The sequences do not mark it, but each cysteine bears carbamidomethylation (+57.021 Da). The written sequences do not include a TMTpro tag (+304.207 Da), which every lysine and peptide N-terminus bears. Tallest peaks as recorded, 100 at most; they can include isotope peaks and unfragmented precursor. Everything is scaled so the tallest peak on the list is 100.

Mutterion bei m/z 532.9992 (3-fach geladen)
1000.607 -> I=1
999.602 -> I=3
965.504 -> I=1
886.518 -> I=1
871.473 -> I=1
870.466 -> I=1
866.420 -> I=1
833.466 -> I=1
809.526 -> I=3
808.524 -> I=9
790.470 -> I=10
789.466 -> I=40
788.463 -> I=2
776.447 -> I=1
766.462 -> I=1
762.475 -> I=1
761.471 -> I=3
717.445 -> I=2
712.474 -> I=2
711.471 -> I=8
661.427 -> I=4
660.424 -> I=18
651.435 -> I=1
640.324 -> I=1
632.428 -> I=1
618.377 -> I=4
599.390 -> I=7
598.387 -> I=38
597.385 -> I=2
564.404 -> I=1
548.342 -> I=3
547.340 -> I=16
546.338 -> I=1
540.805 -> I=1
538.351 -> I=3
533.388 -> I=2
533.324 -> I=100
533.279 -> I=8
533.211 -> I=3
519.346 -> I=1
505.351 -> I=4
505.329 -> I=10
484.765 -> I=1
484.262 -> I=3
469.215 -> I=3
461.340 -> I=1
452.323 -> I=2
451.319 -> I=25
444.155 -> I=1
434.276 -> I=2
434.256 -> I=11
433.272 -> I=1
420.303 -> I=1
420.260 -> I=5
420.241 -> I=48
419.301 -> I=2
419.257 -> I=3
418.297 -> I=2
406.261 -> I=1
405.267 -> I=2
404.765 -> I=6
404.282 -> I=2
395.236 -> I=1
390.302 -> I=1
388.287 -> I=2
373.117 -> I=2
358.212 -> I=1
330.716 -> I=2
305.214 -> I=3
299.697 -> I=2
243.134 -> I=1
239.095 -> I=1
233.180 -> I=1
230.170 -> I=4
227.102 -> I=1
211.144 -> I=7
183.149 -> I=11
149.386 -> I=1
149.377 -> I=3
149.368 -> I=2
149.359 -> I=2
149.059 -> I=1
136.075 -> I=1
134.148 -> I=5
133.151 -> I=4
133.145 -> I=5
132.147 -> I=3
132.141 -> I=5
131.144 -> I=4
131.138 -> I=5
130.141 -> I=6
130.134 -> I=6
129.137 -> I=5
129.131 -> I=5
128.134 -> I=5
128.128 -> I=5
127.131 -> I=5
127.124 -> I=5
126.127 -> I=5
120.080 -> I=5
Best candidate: ELLEPLFK
Reliability: 0.99
Modified residues: only the fixed ones | Formula: C64[13C]14H127N11[15N]4O19 | Matched intensity: 56% | Protein match: Endoplasmic reticulum lectin 1 (ERLEC1, Q96DZ1) | Species: Homo sapiens | Neutral mass: 1595.976 Da | Residues whose order the peaks leave open: none
What each peak is: 120.080 -> F immonium, 126.127 -> reporter ion, 127.124 -> reporter ion, 127.131 -> reporter ion, 128.128 -> reporter ion, 128.134 -> reporter ion, 129.131 -> reporter ion, 129.137 -> reporter ion, 130.134 -> reporter ion, 130.141 -> reporter ion, 131.138 -> reporter ion, 131.144 -> reporter ion, 132.141 -> reporter ion, 132.147 -> reporter ion, 133.145 -> reporter ion, 133.151 -> reporter ion, 134.148 -> reporter ion, 183.149 -> internal PL-CO, 211.144 -> internal PL, 227.102 -> internal EP, 243.134 -> internal LE, 299.697 -> y(2)++, 305.214 -> tag ion, 358.212 -> internal PLF, 404.765 -> y(4)++, 405.267 -> y(4)++ iso1, 406.261 -> a(1), 434.256 -> b(1), 451.319 -> y(1), 452.323 -> y(1) iso1, 519.346 -> a(2), 547.340 -> b(2), 548.342 -> b(2) iso1, 598.387 -> y(2), 599.390 -> y(2) iso1, 632.428 -> a(3), 660.424 -> b(3), 661.427 -> b(3) iso1, 711.471 -> y(3), 712.474 -> y(3) iso1, 761.471 -> a(4), 762.475 -> a(4) iso1, 789.466 -> b(4), 790.470 -> b(4) iso1, 808.524 -> y(4), 809.526 -> y(4) iso1, 886.518 -> b(5), 999.602 -> b(6), 1000.607 -> b(6) iso1

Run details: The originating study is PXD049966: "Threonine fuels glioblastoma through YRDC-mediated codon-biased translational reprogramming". The origin of the sample is Homo sapiens. Cell pellets lysed in NP-40 buffer with protease and phosphatase inhibitors; 50 µg protein trypsin-digested, TMTpro labelled, fractionated, and analysed on an Orbitrap Fusion Lumos with MS2 acquisition. Proteins were cut into peptides with trypsin. Instrument used: Orbitrap Fusion Lumos. Fragmentation used: HCD.